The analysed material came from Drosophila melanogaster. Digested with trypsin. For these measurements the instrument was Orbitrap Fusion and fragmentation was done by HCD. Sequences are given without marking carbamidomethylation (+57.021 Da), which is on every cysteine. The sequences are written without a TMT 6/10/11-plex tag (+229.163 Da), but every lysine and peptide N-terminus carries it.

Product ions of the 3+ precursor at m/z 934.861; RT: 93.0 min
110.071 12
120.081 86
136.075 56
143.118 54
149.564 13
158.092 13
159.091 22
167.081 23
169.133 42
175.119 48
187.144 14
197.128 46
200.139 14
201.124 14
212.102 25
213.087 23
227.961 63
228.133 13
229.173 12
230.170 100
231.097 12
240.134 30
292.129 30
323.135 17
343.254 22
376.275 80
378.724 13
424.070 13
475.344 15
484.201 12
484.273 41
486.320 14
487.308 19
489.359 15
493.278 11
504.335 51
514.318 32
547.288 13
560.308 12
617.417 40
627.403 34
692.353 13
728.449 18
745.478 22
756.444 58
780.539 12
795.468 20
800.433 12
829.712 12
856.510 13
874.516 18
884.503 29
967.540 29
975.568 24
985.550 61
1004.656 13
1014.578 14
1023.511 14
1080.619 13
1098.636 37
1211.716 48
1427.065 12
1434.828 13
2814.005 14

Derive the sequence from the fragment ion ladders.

Precursor: m/z 934.861; charge: 3+; neutral mass: 2801.561 Da.

y series (read from the C-terminus; start 19.018, water plus a proton):
y1 376.275: +357.257 = K(+229.16)
y2 504.335: +128.060 = Q
y3 617.417: +113.082 = L/I
y4 745.478: +128.061 = Q
y5 874.516: +129.038 = E
y6 975.568: +101.052 = T
From the last y ion up to MH+: 1827.00 = an open gap

b ladder, read from the N-terminal end, beginning with a proton (1.007):
b1 343.254: +342.247 = L/I with the terminal +229.16
b3 514.318: +171.064 = a gap consistent with G + N
b4 627.403: +113.085 = L/I
b5 756.444: +129.041 = E
b6 884.503: +128.059 = Q
b7 985.550: +101.047 = T
b8 1098.636: +113.086 = L/I
b9 1211.716: +113.080 = L/I

From b 1211.716, y 975.568 and the neutral mass: 616.29 = an open gap

What the steps support is L<171.064>LEQTLL<616.29>TEQLQK; they leave the rest open. Any L could be I.

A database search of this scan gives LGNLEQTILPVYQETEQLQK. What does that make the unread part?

- GN: calculated 171.064, observed 171.064
- PVYQE: calculated 616.286, observed 616.29
Its calculated mass is 2801.558 Da, and the precursor gives 2801.561.

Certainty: 99%
Interpreted peaks: intact tag 230.170, y(1) 376.275, b(7) 985.550, b(5) 756.444, imm. Y 136.075, y(2) 504.335, b(9) 1211.716, int(PV) 197.128, int(PV-CO) 169.133, y(3) 617.417, b(8) 1098.636, b(4) 627.403, b(3) 514.318, int(YQ) 292.129, b(6) 884.503, b(7)-H2O 967.540, y(6) 975.568, int(ET-H2O) 213.087, y(4) 745.478, b(1) 343.254, y(2)-NH3 487.308, y(5) 874.516, y(4)-NH3 728.449, int(NL-CO) 200.139, a(3) 486.320, y(5)-H2O 856.510, b(8)-H2O 1080.619, int(NL) 228.133, int(ET) 231.097